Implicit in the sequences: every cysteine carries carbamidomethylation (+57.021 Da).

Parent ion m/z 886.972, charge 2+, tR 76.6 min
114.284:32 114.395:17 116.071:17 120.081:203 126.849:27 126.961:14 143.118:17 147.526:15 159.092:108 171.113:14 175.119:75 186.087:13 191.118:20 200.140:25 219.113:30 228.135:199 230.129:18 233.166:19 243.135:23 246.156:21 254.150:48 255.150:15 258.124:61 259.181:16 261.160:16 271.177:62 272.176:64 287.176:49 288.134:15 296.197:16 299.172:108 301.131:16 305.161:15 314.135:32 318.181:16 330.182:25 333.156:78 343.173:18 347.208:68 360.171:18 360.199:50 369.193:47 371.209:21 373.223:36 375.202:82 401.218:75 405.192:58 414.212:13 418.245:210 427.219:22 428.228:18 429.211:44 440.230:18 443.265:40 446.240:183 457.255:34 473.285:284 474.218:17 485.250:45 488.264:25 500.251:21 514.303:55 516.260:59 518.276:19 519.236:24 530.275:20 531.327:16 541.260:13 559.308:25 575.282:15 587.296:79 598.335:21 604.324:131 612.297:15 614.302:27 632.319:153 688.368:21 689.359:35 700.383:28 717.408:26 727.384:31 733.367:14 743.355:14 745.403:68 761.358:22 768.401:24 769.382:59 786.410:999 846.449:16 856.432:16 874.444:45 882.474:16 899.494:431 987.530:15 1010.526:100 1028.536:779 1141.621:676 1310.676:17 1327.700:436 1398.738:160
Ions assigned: {"y1 +R": 175.119, "y2 +A": 246.156, "y3 +N": 360.199, "y4 +I": 473.285, "y6 +TD": 689.359, "y7 +P": 786.410, "y8 +L": 899.494, "y9 +E": 1028.536, "y10 +I": 1141.621, "y11 +W": 1327.700, "y12 +A": 1398.738, "b3 +GGL": 228.135, "b4 +F": 375.202, "b5 +A": 446.240, "b6 +W": 632.319, "b7 +I": 745.403, "b8 +E": 874.444, "b9 +L": 987.530, "y3-NH3": 343.173, "y7-H2O": 768.401, "y7-NH3": 769.382, "y8-NH3": 882.474, "y9-H2O": 1010.526, "y11-NH3": 1310.676, "b5-H2O": 428.228, "b6-H2O": 614.302, "b8-H2O": 856.432, "a3": 200.140, "a4": 347.208, "a5": 418.245, "a6": 604.324, "a7": 717.408, "a8": 846.449, "int GL-CO": 143.118, "int GL": 171.113, "int NA": 186.087, "int FA-CO": 191.118, "int FA": 219.113, "int AW-CO": 230.129, "int LF-CO": 233.166, "int IE": 243.135, "int AW": 258.124, "int LF": 261.160, "int INA": 299.172, "int PTD": 314.135, "int GLF": 318.181, "int AWI": 371.209, "int FAW": 405.192, "int LPTD": 427.219, "int WIE": 429.211, "int AWIE": 500.251, "int LFAW": 518.276, "int PTDIN": 541.260, "int PTDINA": 612.297, "F immonium": 120.081, "W immonium": 159.092}
What it could be:
1. GGLFAWIELPTDINAR - 99%
Mods: none; Monoisotopic mass: 1771.9257 Da; Intensity explained: 82%; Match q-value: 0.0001; Protein: Aminotransferase class I/II-fold pyridoxal phosphate-dependent enzyme (GQ588_08270, A0A857DJT4)

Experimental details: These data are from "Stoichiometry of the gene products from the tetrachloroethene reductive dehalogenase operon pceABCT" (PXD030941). The sample comes from Dehalobacter restrictus. The proteins were cleaved with trypsin. The spectra come from Orbitrap Exploris 480, and fragmentation was by HCD.